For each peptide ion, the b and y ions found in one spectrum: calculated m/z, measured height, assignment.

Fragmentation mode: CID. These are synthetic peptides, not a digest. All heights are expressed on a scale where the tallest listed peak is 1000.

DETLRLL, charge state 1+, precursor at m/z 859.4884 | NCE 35
(744.461, 1000) [y6],(615.419, 610) [y5],(728.394, 140) [b6],(346.124, 30) [b3],(514.371, 30) [y4],(401.287, 20) [y3]

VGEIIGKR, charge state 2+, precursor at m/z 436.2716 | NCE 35
(386.737, 1000) [y7++],(473.319, 850) [y4],(360.235, 690) [y3],(586.404, 420) [y5],(286.140, 370) [b3],(349.216, 310) [b7++],(358.227, 260) [y6++],(399.224, 220) [b4],(772.468, 180) [y7],(175.119, 150) [y1]
(715.446, 140) [y6],(157.097, 130) [b2],(293.705, 100) [y5++],(512.308, 70) [b5],(303.214, 50) [y2],(697.424, 30) [b7],(569.329, 20) [b6],(237.163, 10) [y4++]

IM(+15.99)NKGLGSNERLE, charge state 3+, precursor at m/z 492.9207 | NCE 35
(665.351, 1000) [b12++],(682.335, 740) [y12++],(608.818, 360) [y11++],(673.370, 240) [b6],(660.331, 150) [y5],(804.385, 120) [y7],(546.288, 110) [y4],(466.237, 90) [b9++],(417.246, 80) [y3],(747.363, 60) [y6]
(148.060, 50) [y1],(261.127, 50) [b2],(402.696, 50) [y7++],(551.796, 40) [y10++],(560.286, 40) [b5],(730.392, 40) [b7],(330.669, 30) [y5++],(337.189, 30) [b6++],(365.699, 30) [b7++],(374.185, 30) [y6++]
(974.490, 30) [y9],(375.170, 20) [b3],(409.215, 20) [b8++],(459.238, 20) [y8++],(530.758, 20) [b10++],(503.265, 10) [b4],(817.424, 10) [b8]

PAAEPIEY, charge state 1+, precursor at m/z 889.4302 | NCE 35
(521.261, 1000) [y4],(708.356, 880) [b7],(369.177, 300) [b4],(579.314, 240) [b6],(466.230, 60) [b5],(650.303, 60) [y5],(311.124, 40) [y2],(721.340, 30) [y6],(424.208, 10) [y3]

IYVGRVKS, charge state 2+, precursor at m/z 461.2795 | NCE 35
(645.404, 1000) [y6],(277.155, 490) [b2],(546.336, 290) [y5],(404.737, 220) [y7++],(408.758, 150) [b7++],(323.206, 110) [y6++],(808.468, 90) [y7],(376.223, 60) [b3],(688.414, 50) [b6],(234.145, 20) [y2]
(589.346, 20) [b5],(333.213, 10) [y3],(433.245, 10) [b4],(816.509, 10) [b7]

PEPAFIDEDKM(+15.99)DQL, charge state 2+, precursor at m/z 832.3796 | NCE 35
(719.332, 1000) [y12++],(766.832, 490) [b13++],(1009.414, 250) [y8],(1122.498, 180) [y9],(1437.657, 180) [y12],(655.345, 170) [b6],(770.372, 150) [b7],(765.345, 130) [y6],(894.387, 130) [y7],(1404.599, 110) [b12]
(542.261, 100) [b5],(702.803, 100) [b12++],(650.318, 90) [y5],(1269.567, 90) [y10],(783.853, 60) [y13++],(1014.441, 60) [b9],(1142.536, 50) [b10],(645.290, 40) [b11++],(899.415, 40) [b8],(395.193, 30) [b4]
(522.223, 30) [y4],(635.287, 30) [y10++],(670.806, 30) [y11++],(1289.572, 30) [b11],(1340.604, 30) [y11],(505.211, 20) [y8++],(260.160, 10) [y2],(375.187, 10) [y3]

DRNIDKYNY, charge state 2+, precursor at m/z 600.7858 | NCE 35
(543.272, 1000) [y8++],(614.289, 760) [b5],(510.249, 530) [b8++],(742.384, 450) [b6],(499.262, 320) [b4],(905.448, 310) [b7],(587.282, 260) [y4],(453.227, 220) [b7++],(296.124, 160) [y2],(386.178, 90) [b3]
(459.187, 90) [y3],(702.309, 70) [y5],(182.081, 50) [y1],(1019.490, 50) [b8],(272.135, 40) [b2],(250.135, 30) [b4++],(465.222, 30) [y7++],(929.436, 30) [y7],(408.200, 10) [y6++],(815.393, 10) [y6]

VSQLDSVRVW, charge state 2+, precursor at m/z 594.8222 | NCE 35
(492.777, 1000) [b9++],(460.267, 986) [y3],(984.547, 932) [b9],(761.394, 712) [y6],(205.097, 658) [y1],(885.479, 575) [b8],(501.772, 562) [y8++],(874.478, 411) [y7],(646.367, 356) [y5],(304.166, 301) [y2]
(559.335, 274) [y4],(545.288, 233) [y9++],(543.277, 219) [b5],(428.250, 205) [b4],(729.378, 192) [b7],(315.166, 123) [b3],(443.243, 96) [b8++],(630.309, 96) [b6],(1002.537, 82) [y8],(437.743, 55) [y7++]
(1089.569, 41) [y9],(187.108, 27) [b2]

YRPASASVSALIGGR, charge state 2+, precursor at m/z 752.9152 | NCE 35
(1185.659, 1000) [y13],(320.172, 180) [b2],(1017.569, 110) [y11],(1103.584, 110) [b11],(673.399, 100) [y7],(859.500, 90) [y9],(930.537, 70) [y10],(990.500, 70) [b10],(593.333, 60) [y13++],(1216.668, 60) [b12]
(772.468, 50) [y8],(1330.711, 50) [b14],(586.367, 40) [y6],(671.383, 40) [y14++],(1088.606, 40) [y12],(515.330, 30) [y5],(289.162, 20) [y3],(402.246, 20) [y4],(460.235, 20) [b9++],(495.754, 20) [b10++]
(552.296, 20) [b11++],(646.331, 20) [b6],(832.431, 20) [b8],(1273.690, 20) [b13],(488.262, 10) [b4],(575.294, 10) [b5],(733.363, 10) [b7],(919.463, 10) [b9]

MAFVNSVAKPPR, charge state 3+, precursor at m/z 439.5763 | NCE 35
(557.822, 1000) [y10++],(593.341, 410) [y11++],(484.288, 140) [y9++],(203.085, 80) [b2],(175.119, 60) [y1],(350.153, 30) [b3],(369.224, 20) [y3]

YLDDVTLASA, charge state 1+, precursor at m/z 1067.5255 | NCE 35
(891.446, 1000) [b8],(978.478, 570) [b9],(820.409, 470) [b7],(707.325, 170) [b6],(606.277, 120) [b5],(507.209, 80) [b4],(462.256, 50) [y5],(392.182, 30) [b3],(561.324, 30) [y6]

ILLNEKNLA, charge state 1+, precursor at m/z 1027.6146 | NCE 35
(938.567, 1000) [b8],(825.483, 280) [b7],(711.440, 140) [b6],(583.345, 100) [b5],(801.446, 100) [y7],(688.362, 60) [y6],(445.277, 50) [y4],(574.320, 40) [y5],(454.302, 20) [b4],(914.531, 10) [y8]